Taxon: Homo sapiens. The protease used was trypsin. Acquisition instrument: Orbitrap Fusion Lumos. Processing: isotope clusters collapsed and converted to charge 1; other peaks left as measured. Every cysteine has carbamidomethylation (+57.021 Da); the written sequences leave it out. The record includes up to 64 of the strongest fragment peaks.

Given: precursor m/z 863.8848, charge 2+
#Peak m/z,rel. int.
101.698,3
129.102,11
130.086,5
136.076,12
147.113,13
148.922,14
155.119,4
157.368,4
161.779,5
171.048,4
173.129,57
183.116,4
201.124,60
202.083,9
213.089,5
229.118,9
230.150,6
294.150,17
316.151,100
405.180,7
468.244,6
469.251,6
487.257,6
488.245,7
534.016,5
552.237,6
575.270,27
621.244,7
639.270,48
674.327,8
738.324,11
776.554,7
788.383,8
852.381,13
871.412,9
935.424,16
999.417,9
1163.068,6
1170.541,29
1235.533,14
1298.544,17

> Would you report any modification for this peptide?
Yes. To report: oxidation on M8 and oxidation on M14.

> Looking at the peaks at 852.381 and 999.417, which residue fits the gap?
Between the peaks lies a gap of 147.036, matching methionine (M) with oxidation, for which the residue mass is 147.035.

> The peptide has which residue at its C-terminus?
It is lysine (K).

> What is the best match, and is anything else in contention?
- SLDIGNQM[Oxidation]NVSEEM[Oxidation]K | high, 99%

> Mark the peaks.
y1-H2O = 129.102, y1-NH3 = 130.086, y1 = 147.113, a2 = 173.129, b2-H2O = 183.116, b2 = 201.124, int LD = 229.118, y2-CH4SO = 230.150, y2 = 294.150, b3 = 316.151, y3-H2O = 405.180, b5-H2O = 468.244, y4 = 552.237, y5-CH4SO = 575.270, y5 = 639.270, y7-CH4SO = 788.383, y7 = 852.381, y8-CH4SO = 935.424, y8 = 999.417, y11 = 1298.544

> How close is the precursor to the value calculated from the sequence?
Referenced to the computed m/z of 863.8848, the error is +0.1 ppm.

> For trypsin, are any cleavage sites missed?
Zero missed sites.

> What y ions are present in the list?
y1, y2, y4, y5, y7, y8 and y11.

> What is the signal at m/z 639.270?
For m/z 639.270, the assignment is y5: the last 5 residues (SEEMK), charge 1+.